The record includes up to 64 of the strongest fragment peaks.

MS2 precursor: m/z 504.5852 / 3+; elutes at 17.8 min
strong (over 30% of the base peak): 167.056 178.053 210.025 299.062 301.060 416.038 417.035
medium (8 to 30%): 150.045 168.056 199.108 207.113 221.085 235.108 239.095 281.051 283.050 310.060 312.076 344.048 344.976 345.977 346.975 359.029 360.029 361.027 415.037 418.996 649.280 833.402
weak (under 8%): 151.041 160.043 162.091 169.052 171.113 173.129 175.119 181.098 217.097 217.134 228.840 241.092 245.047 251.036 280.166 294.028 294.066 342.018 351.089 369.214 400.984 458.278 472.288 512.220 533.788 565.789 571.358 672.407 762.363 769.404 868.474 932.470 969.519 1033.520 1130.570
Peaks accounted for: 207.113 (a2); 217.097 (b2-H2O); 235.108 (b2); 512.220 (y4); 533.788 (y10-CH4SO++); 565.789 (y10++); 649.280 (y5); 762.363 (y6); 769.404 (y7-CH4SO); 833.402 (y7); 868.474 (y8-CH4SO); 932.470 (y8); 969.519 (y9-CH4SO); 1033.520 (y9); 1130.570 (y10)
Possible identities: {"FSFPTVALHSM[Oxidation]MK": "about even", "FSFPTVALHSMM[Oxidation]K": "less likely"}
The fragments leave the site open.
Protein: Probable ATP-dependent RNA helicase DDX49 (DDX49, Q9Y6V7); Protein positions: 271-283; Protein's organism: Homo sapiens; Precursor neutral mass: 1510.734 Da

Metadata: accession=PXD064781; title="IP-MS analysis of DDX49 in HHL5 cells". The biological material was derived from Homo sapiens. Conditions of this sample: strain: HHL5; material: hepatocyte cell line cells; treatment: oleic acid/palmitic acid; time: 24 h; extract: anti-Flag immunoprecipitation, SDS-PAGE lane. Proteins were cut into peptides with trypsin. Fragmentation was carried out by HCD, with Orbitrap Exploris 480 as the instrument.